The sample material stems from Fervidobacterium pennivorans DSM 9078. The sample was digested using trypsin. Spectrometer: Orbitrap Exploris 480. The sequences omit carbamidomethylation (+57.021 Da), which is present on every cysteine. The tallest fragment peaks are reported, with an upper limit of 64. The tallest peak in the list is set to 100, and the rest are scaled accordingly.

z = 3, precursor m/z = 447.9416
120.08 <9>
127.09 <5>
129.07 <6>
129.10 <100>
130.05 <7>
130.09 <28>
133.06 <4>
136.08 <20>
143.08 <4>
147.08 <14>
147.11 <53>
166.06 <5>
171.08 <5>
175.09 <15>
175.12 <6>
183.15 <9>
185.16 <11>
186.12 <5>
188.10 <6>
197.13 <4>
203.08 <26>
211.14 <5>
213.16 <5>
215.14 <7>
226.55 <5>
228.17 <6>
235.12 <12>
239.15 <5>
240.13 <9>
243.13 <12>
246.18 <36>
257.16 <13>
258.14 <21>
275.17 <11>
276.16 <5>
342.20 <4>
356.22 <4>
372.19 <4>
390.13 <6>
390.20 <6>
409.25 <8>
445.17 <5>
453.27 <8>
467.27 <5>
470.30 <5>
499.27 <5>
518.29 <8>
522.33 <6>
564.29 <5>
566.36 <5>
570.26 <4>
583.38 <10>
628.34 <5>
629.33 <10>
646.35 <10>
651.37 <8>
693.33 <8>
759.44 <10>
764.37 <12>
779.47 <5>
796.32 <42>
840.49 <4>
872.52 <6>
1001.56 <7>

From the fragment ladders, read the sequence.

The precursor, m/z 447.9416 with charge state 3+, has neutral mass 1340.803 Da.

y series, reading in from the C-terminus, initial value water plus a proton (19.018):
y1 147.11: +128.09 = K
y2 275.17: +128.06 = Q
y3 390.20: +115.03 = D
y4 518.29: +128.09 = K
y5 646.35: +128.06 = Q
y6 759.44: +113.09 = L/I
y7 872.52: +113.08 = L/I
y8 1001.56: +129.04 = E
What is left from the last y ion to MH+: 340.25 = an open gap

b series | from N-terminus | start H+ (1.007):
b2 228.17: +227.16 = tentatively K + V, order unknown
b4 470.30: +242.13 = tentatively E + L/I, or K + N, order unknown
b5 583.38: +113.08 = L/I

Across the two ladders, b 228.17 to the complement of y 1001.56: 113.09 = L/I

Partial sequence: <gap 227.16>LELLQKDQK. L = Leu or Ile.

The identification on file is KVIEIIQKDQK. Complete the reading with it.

KV accounts for the 227.16 gap (calc. 227.163).
Calculated mass 1340.803 Da; observed 1340.803 Da.

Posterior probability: 99%
What each peak is:
  129.10 y(1)-H2O
  147.11 y(1)
  130.09 y(1)-NH3
  258.14 y(2)-NH3
  257.16 y(2)-H2O
  275.17 y(2)
  759.44 y(6)
  583.38 b(5)
  646.35 y(5)
  629.33 y(5)-NH3
  518.29 y(4)
  453.27 b(4)-NH3
  1001.56 y(8)
  228.17 b(2)
  872.52 y(7)
  390.20 y(3)
  470.30 b(4)
  628.34 y(5)-H2O
  566.36 b(5)-NH3
  211.14 b(2)-NH3
  356.22 internal-IEI
  372.19 y(3)-H2O
  342.20 internal-VIE